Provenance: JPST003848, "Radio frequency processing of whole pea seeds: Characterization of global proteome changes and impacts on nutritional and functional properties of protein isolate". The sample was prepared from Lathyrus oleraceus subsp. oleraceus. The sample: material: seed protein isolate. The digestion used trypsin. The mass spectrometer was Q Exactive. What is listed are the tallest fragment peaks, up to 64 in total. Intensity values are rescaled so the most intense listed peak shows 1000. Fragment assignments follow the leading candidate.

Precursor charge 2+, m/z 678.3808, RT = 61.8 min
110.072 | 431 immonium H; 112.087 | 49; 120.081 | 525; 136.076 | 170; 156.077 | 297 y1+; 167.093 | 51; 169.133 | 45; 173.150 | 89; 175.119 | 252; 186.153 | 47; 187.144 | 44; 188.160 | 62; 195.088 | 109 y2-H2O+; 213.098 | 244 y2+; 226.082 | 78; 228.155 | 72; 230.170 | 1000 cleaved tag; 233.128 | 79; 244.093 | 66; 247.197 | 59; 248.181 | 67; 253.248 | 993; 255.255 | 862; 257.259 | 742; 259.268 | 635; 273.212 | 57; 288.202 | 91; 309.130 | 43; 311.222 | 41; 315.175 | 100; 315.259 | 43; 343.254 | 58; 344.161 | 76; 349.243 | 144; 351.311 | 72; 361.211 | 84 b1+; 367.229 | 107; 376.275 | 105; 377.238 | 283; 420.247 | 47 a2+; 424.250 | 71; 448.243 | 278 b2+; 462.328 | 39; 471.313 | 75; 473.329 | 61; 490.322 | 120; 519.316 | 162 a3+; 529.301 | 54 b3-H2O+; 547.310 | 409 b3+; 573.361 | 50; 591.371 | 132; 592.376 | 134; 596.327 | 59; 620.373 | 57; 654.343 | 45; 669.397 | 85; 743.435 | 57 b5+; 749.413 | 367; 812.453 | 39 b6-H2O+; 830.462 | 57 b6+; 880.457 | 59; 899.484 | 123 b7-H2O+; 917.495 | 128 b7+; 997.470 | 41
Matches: {"(tmt)-MSVPVSSIIGH": 0.99}
Modifications: a TMT 6/10/11-plex tag on the N-terminus | Formula: C57[13C]4H103N14[15N]O17S | Share of listed intensity explained: 32% | Bond coverage: 8 of 10 | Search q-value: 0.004 | Precursor neutral mass: 1354.747 Da | Specificity: one end was not made by the enzyme | Order taken from the database: P4-V5